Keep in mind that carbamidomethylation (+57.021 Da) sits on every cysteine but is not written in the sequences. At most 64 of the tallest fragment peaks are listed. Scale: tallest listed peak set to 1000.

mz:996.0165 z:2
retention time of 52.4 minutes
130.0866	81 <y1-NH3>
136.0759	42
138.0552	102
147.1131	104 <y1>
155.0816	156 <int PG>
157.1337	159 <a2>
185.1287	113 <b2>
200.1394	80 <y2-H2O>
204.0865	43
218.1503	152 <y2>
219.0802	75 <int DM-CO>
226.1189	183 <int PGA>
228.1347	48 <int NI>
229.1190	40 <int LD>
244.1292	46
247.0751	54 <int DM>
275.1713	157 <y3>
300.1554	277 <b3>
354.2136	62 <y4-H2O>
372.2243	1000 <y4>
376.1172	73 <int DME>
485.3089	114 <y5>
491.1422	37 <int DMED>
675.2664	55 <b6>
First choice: ALDMEDFKTEVNILPGAK (strong)
Mods: none
Calculated monoisotopic mass: 1990.0081 Da
Intensity explained: 93%
Bond coverage: 8 of 17
From protein: Inter-alpha-trypsin inhibitor heavy chain 2 (ITIH2, F7DAF6)
Species: Equus caballus

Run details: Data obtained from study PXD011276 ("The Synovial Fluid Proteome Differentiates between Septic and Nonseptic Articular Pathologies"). Material from Equus caballus was analysed. Cleaved with trypsin. Mass spectrometer used: Q Exactive.